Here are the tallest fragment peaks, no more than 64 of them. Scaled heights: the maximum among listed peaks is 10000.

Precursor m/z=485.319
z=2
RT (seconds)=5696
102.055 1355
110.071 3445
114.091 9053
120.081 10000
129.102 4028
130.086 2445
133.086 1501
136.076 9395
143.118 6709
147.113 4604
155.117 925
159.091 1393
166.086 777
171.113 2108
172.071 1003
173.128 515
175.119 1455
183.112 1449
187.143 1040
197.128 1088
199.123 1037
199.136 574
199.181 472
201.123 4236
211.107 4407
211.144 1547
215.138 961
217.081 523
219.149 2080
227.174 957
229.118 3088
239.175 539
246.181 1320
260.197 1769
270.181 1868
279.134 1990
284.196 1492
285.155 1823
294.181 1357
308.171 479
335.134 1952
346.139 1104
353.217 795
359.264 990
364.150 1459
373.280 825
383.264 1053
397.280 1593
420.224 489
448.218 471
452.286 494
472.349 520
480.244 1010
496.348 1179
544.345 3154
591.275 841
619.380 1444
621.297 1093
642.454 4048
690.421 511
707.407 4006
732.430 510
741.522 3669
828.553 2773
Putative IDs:
  (+42.01)-VSVGLLLVK | 99%
Monoisotopic mass: 968.6270 Da | Cleavages seen: 7 of 8 | Source protein: Pancreatic adenocarcinoma up-regulated factor (ZG16B, Q96DA0) | Position in protein: 43-51 | Protein's organism: Homo sapiens | Precursor neutral mass: 968.623 Da | Residues the ladder does not order: G4-L5
Peak annotations: a1 at 114.09, y1-H2O at 129.10, y1-NH3 at 130.09, y1 at 147.11, a2 at 201.12, b2-H2O at 211.11, b2 at 229.12, y2 at 246.18, internal VGL at 270.18, internal GLL at 284.20, y3 at 359.26, internal VGLL at 383.26, internal GLLL at 397.28, y4 at 472.35, y6 at 642.45, y7 at 741.52, y8 at 828.55

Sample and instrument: Taxonomy: Homo sapiens. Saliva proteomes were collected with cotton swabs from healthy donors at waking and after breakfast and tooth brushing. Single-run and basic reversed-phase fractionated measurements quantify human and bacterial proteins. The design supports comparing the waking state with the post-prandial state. The sample: material: saliva; clinical group: healthy; fraction: 8. The protease used was trypsin. Peptide fragmentation: HCD.